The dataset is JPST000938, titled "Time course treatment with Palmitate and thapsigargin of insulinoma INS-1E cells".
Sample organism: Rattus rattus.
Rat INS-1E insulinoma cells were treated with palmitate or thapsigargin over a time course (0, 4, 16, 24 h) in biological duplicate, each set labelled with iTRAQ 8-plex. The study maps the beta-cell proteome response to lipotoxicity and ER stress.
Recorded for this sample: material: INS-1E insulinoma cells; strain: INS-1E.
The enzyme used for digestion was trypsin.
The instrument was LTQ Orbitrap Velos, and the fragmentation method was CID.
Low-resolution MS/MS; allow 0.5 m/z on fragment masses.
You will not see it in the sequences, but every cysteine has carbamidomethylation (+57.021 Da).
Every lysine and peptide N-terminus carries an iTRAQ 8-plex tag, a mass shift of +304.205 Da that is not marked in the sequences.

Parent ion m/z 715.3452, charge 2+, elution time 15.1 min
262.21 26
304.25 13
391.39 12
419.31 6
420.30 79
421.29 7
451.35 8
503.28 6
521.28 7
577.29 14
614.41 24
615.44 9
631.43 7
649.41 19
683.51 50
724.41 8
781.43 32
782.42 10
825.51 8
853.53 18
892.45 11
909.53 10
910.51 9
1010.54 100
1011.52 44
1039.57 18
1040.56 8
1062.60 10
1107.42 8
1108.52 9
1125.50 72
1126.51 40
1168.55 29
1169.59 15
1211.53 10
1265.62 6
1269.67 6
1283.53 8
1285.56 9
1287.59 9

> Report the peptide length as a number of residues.
Number of residues: 10.

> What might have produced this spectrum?
DTQGFGEESR [very high]

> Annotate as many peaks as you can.
y2 = 262.21, y3 or y7^2 = 391.39, b1 = 420.30, b1 isotope = 421.29, b2 = 521.28, y5 = 577.29, b3-H2O = 631.43, b3 = 649.41, y6 = 724.41, y7 = 781.43, y7 isotope = 782.42, a5 = 825.51, b5 = 853.53, y8-NH3 or b6-H2O = 892.45, y8 = 909.53, y9 = 1010.54, y9 isotope = 1011.52, b7 = 1039.57, b7 isotope = 1040.56, b8 = 1168.55, b8 isotope = 1169.59

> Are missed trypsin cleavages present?
It has none.

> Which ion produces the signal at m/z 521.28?
Ion b2 is the peak at m/z 521.28: the first 2 residues (DT), charge 1+.

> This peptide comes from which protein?
Small integral membrane protein 7 (Smim7, B0BN70, Rattus norvegicus), residues 27 to 36.

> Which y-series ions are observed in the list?
y2, y5, y6, y7, y8 and y9.